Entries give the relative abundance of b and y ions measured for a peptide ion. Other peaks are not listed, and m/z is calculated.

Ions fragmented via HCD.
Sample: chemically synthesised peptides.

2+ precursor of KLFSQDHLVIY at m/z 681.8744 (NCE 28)
182.081;5.0 [y1]
242.186;3.0 [b2]
295.165;23.0 [y2]
389.255;2.0 [b3]
394.234;1.0 [y3]
428.719;29.0 [b7^2]
485.261;66.0 [b8^2]
534.795;100.0 [b9^2]
591.338;43.0 [b10^2]
644.377;1.0 [y5]
719.372;3.0 [b6]
856.431;12.0 [b7]
969.515;11.0 [b8]
974.494;2.0 [y8]
1068.584;21.0 [b9]
1121.563;5.0 [y9]
1181.668;2.0 [b10]
1234.647;2.0 [y10]

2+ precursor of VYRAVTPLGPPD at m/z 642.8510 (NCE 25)
231.098;10.0 [y2]
328.150;82.0 [y3]
385.172;36.0 [y4]
394.227;1.0 [b7^2]
419.240;4.0 [b3]
479.279;10.0 [b9^2]
490.277;1.0 [b4]
527.806;22.0 [b10^2]
576.332;5.0 [b11^2]
589.346;22.0 [b5]
595.309;31.0 [y6]
690.393;35.0 [b6]
696.356;19.0 [y7]
866.462;2.0 [y9]
900.530;53.0 [b8]
957.552;100.0 [b9]
1022.563;3.0 [y10]
1054.604;2.0 [b10]

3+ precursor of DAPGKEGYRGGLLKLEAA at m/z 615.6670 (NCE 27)
161.092;13.3 [y2]
187.071;26.7 [b2]
624.359;20.0 [y12^2]
657.844;20.0 [b13^2]
688.880;33.3 [y13^2]
721.891;13.3 [b14^2]
752.928;13.3 [y14^2]
778.433;20.0 [b15^2]
781.438;46.7 [y15^2]
829.965;100.0 [y16^2]
842.954;13.3 [b16^2]

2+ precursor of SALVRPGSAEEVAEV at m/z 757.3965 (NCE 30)
118.086;5.0 [y1]
159.076;8.0 [b2]
247.129;14.0 [y2]
272.160;21.0 [b3]
318.166;13.0 [y3]
371.229;8.0 [b4]
417.234;2.0 [y4]
484.762;14.0 [b10^2]
527.330;41.0 [b5]
549.283;83.0 [b11^2]
598.817;44.0 [b12^2]
634.336;27.0 [b13^2]
681.404;3.0 [b7]
698.857;10.0 [b14^2]
768.436;4.0 [b8]
839.473;9.0 [b9]
968.516;21.0 [b10]
987.463;6.0 [y10]
1097.559;100.0 [b11]
1143.564;6.0 [y11]
1196.627;48.0 [b12]
1242.632;3.0 [y12]
1267.664;47.0 [b13]
1396.707;5.0 [b14]

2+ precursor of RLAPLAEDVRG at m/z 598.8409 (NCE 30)
331.209;100.0 [y3]
341.230;2.0 [b3]
446.236;2.0 [y4]
551.366;2.0 [b5]
561.325;6.0 [b10^2]
622.404;2.0 [b6]
751.446;3.0 [b7]
856.452;2.0 [y8]
866.473;62.0 [b8]
927.489;1.0 [y9]
965.541;1.0 [b9]
1040.573;2.0 [y10]

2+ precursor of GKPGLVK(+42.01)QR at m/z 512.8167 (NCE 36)
175.119;7.0 [y1]
186.124;20.0 [b2]
283.176;2.0 [b3]
303.178;5.0 [y2]
343.221;2.0 [y5^2]
420.259;73.0 [y7^2]
473.283;23.0 [y3]
572.352;30.0 [y4]
685.436;20.0 [y5]
742.457;65.0 [y6]
839.510;100.0 [y7]

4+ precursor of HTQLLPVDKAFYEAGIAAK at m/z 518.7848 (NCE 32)
147.113;13.0 [y1]
218.150;9.0 [y2]
239.114;13.0 [b2]
240.632;2.0 [b4^2]
289.187;14.0 [y3]
367.172;36.0 [b3]
402.271;1.0 [y4]
411.721;1.0 [y8^2]
459.293;11.0 [y5]
480.257;100.0 [b4]
493.933;12.0 [y14^3]
530.330;14.0 [y6]
584.822;4.0 [y11^2]
593.341;17.0 [b5]
642.335;9.0 [y12^2]
659.372;13.0 [y7]
691.869;6.0 [y13^2]
740.396;53.0 [y14^2]
822.436;11.0 [y8]
969.504;13.0 [y9]
1040.541;13.0 [y10]
1168.636;3.0 [y11]
1283.663;4.0 [y12]

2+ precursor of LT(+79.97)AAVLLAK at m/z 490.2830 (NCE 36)
147.113;56.0 [y1]
218.150;92.0 [y2]
295.105;8.0 [b2]
331.234;100.0 [y3]
366.142;1.0 [b3]
437.180;3.0 [b4]
444.318;99.0 [y4]
543.386;61.0 [y5]
614.424;83.0 [y6]
685.461;59.0 [y7]

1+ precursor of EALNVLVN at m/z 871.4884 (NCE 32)
133.061;10.0 [y1]
201.087;15.0 [b2]
232.129;12.0 [y2]
314.171;23.0 [b3]
428.214;52.0 [b4]
527.282;100.0 [b5]
640.366;33.0 [b6]

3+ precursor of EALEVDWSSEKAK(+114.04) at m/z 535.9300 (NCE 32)
201.087;16.0 [b2]
261.156;2.0 [y1]
314.171;12.0 [b3]
338.685;4.0 [y5^2]
382.201;4.0 [y6^2]
443.214;13.0 [b4]
460.288;32.0 [y3]
475.241;9.0 [y7^2]
532.754;5.0 [y8^2]
542.282;4.0 [b5]
582.288;5.0 [y9^2]
589.330;28.0 [y4]
637.799;6.0 [b11^2]
646.810;3.0 [y10^2]
657.309;7.0 [b6]
676.362;85.0 [y5]
703.352;1.0 [y11^2]
763.394;100.0 [y6]
949.474;23.0 [y7]
1064.501;26.0 [y8]
1163.569;5.0 [y9]

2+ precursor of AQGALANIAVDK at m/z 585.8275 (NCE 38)
147.113;34.4 [y1]
200.103;100.0 [b2]
257.124;97.0 [b3]
262.140;78.8 [y2]
328.162;11.1 [b4]
361.208;50.5 [y3]
432.245;97.0 [y4]
545.329;33.3 [y5]
659.372;38.4 [y6]
730.409;68.7 [y7]
843.493;31.3 [y8]
914.531;13.1 [y9]
971.552;61.6 [y10]

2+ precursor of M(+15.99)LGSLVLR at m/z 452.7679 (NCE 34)
175.119;20.0 [y1]
261.127;10.0 [b2]
288.203;11.0 [y2]
318.148;3.0 [b3]
387.271;21.0 [y3]
500.355;10.0 [y4]
587.388;16.0 [y5]
644.409;100.0 [y6]
757.493;18.0 [y7]

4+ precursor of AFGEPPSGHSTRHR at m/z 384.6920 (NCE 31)
175.119;15.0 [y1]
219.113;7.0 [b2]
276.134;2.0 [b3]
312.178;4.0 [y2]
328.683;1.0 [y5^2]
345.513;17.0 [y9^3]
377.864;39.0 [y10^3]
397.212;2.0 [y6^2]
425.723;7.0 [y7^2]
469.239;22.0 [y8^2]
517.766;100.0 [y9^2]
566.292;54.0 [y10^2]
656.359;1.0 [y5]
659.324;4.0 [y12^2]

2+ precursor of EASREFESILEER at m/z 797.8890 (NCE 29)
175.119;50.0 [y1]
201.087;3.0 [b2]
304.162;100.0 [y2]
433.204;5.0 [y3]
444.220;11.0 [b4]
546.288;11.0 [y4]
573.263;10.0 [b5]
654.333;3.0 [y10^2]
659.372;4.0 [y5]
697.849;5.0 [y11^2]
720.331;3.0 [b6]
733.368;95.0 [y12^2]
746.404;46.0 [y6]
849.374;29.0 [b7]
875.447;9.0 [y7]
936.406;6.0 [b8]
1022.515;24.0 [y8]
1049.490;22.0 [b9]
1151.558;24.0 [y9]
1162.574;24.0 [b10]
1291.616;89.0 [b11]
1420.659;35.0 [b12]